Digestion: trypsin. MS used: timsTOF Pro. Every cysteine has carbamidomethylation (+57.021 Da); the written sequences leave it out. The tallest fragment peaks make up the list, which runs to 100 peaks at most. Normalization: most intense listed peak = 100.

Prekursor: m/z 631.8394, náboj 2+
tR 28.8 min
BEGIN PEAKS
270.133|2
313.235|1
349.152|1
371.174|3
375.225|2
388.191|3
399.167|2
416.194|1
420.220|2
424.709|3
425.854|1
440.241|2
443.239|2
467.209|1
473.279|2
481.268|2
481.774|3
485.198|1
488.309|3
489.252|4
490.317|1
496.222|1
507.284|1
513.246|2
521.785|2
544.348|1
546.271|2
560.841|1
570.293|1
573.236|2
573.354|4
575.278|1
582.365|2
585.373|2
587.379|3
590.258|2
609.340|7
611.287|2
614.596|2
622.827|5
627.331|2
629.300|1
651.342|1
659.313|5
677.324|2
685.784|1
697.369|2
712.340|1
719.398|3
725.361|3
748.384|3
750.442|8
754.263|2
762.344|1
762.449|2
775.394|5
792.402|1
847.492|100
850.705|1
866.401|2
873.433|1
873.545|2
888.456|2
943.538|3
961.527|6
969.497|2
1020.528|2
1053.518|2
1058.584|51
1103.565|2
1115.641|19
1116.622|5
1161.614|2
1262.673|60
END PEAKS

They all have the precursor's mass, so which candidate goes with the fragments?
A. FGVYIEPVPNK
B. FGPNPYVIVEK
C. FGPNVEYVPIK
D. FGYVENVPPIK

Final answer: B, FGPNPYVIVEK. b and y ions with a match: 1 for A, 11 for B, 5 for C and 1 for D.

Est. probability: 99%
Matched peaks:
375.23,y3
488.31,y4
587.38,y5
750.44,y6
847.49,y7
961.53,y8
481.27,y8^2+
1058.58,y9
416.19,b4
513.25,b5
888.46,b8
943.54,y8-H2O
399.17,b4-NH3
496.22,b5-NH3
622.83,p-H2O^2+
1262.67,p
473.28,internal-PYVI